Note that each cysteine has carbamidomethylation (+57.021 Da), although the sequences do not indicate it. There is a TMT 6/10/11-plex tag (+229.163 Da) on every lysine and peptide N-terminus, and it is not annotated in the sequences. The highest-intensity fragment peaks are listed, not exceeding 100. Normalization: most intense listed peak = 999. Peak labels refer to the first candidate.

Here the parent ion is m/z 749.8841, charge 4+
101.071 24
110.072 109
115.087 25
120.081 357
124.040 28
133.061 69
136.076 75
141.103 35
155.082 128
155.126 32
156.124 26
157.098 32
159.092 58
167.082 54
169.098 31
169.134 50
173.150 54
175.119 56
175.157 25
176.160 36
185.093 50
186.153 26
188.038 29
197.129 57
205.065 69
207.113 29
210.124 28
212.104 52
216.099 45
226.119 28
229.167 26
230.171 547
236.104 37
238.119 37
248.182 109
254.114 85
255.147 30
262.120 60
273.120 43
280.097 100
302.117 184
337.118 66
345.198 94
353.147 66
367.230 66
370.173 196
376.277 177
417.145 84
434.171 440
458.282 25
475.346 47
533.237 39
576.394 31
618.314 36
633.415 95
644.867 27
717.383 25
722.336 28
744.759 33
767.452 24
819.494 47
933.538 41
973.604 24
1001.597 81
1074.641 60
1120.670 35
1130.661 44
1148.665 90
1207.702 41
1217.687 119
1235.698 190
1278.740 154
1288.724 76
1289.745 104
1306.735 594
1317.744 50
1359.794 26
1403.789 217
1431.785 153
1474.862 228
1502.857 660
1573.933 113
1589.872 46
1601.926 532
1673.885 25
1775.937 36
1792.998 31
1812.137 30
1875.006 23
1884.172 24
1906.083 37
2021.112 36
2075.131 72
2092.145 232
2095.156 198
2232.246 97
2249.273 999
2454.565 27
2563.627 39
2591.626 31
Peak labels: 1502.857 [b10] | 1306.735 [b8] | 230.171 [tag ion] | 1601.926 [b11] | 434.171 [y4] | 120.081 [imm. F] | 1474.862 [a10] | 1403.789 [b9] | 370.173 [y4-CH4SO] | 1235.698 [b7] | 302.117 [int. PGM(ox)] | 1278.740 [a8] | 1217.687 [b7-H2O] | 1573.933 [a11] | 110.072 [imm. H] | 280.097 [y2] | 1148.665 [b6] | 417.145 [y4-NH3] | 1001.597 [b5] | 1288.724 [b8-H2O] | 136.076 [imm. Y] | 133.061 [y1] | 337.118 [y3] | 367.230 [b1] | 262.120 [int. FGG] | 212.104 [int. GGP] | 216.099 [y2-CH4SO] | 1130.661 [b6-H2O] | 273.120 [y3-CH4SO] | 1207.702 [a7] | 533.237 [int. PSSFN] | 1120.670 [a6] | 226.119 [int. GPA] | 644.867 [b8-H2O^2] | 973.604 [a5]
Match: HGGYKFSAPVVPSSFNFGGPAPGM(ox)N 99%
Modifications: oxidation on M24 | Monoisotopic mass: 2995.5056 Da | Intensity explained: 57% | Backbone bonds with an ion: 12 of 24 | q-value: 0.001 | Organism: Homo sapiens | Residues whose order the peaks leave open: G2-K5, P12-A21

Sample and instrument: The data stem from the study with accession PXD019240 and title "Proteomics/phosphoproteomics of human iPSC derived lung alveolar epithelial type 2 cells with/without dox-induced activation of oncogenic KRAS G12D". Taxon: Homo sapiens. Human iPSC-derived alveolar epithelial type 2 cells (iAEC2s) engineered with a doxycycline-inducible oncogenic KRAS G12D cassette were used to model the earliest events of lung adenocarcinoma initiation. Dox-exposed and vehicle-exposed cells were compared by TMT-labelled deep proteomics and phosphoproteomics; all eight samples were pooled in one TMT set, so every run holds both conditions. Recorded for this sample: strain: iPSC line with NKX2-1 GFP and SFTPC tdTomato reporters; material: iPSC-derived alveolar epithelial type 2 cells; genotype: doxycycline-inducible KRAS G12D in AAVS1; extract: whole proteome; tmt mix: doxycycline vs vehicle. Enzymatic digestion was performed using trypsin. Instrument for these spectra: Q Exactive HF-X. Fragments with a clear isotope pattern were recalculated as singly charged ions.